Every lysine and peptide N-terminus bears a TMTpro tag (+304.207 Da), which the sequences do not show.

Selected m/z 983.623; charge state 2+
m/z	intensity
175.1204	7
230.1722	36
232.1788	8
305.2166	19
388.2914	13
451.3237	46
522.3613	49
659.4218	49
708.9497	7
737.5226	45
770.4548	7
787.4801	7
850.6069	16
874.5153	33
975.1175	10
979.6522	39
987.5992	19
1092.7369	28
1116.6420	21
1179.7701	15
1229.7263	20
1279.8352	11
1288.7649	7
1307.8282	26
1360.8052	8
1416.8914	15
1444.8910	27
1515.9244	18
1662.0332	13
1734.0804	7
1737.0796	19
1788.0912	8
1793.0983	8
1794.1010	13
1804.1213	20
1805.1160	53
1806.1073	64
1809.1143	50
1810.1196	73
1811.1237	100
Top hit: KIEISQHAK (99%)
Bond coverage: 8 of 8
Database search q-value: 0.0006
Organism: Mus musculus
Order taken from the database: none
Peaks accounted for:
175.1204	7	n/a
230.1722	36	n/a
232.1788	8	n/a
305.2166	19	intact tag
388.2914	13	n/a
451.3237	46	y1
522.3613	49	y2
659.4218	49	y3
708.9497	7	n/a
737.5226	45	b1
770.4548	7	y4-NH3
787.4801	7	y4
850.6069	16	b2
874.5153	33	y5
975.1175	10	parent-NH3 2+
979.6522	39	b3
987.5992	19	y6
1092.7369	28	b4
1116.6420	21	y7
1179.7701	15	b5
1229.7263	20	y8
1279.8352	11	a6
1288.7649	7	n/a
1307.8282	26	b6
1360.8052	8	n/a
1416.8914	15	a7
1444.8910	27	b7
1515.9244	18	b8
1662.0332	13	n/a
1734.0804	7	n/a
1737.0796	19	n/a
1788.0912	8	n/a
1793.0983	8	n/a
1794.1010	13	n/a
1804.1213	20	n/a
1805.1160	53	n/a
1806.1073	64	n/a
1809.1143	50	n/a
1810.1196	73	n/a
1811.1237	100	n/a

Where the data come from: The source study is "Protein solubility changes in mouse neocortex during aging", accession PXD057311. The material is from Mus musculus. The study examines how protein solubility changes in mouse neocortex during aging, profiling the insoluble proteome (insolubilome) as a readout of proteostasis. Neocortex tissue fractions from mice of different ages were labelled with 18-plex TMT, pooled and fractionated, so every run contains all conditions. Conditions of this sample: run type: fraction series; material: neocortex; fraction: basic pH fraction 20. The peptides come from proteins digested with trypsin. The instrument in this experiment was Orbitrap Exploris 480; ions were fragmented by HCD.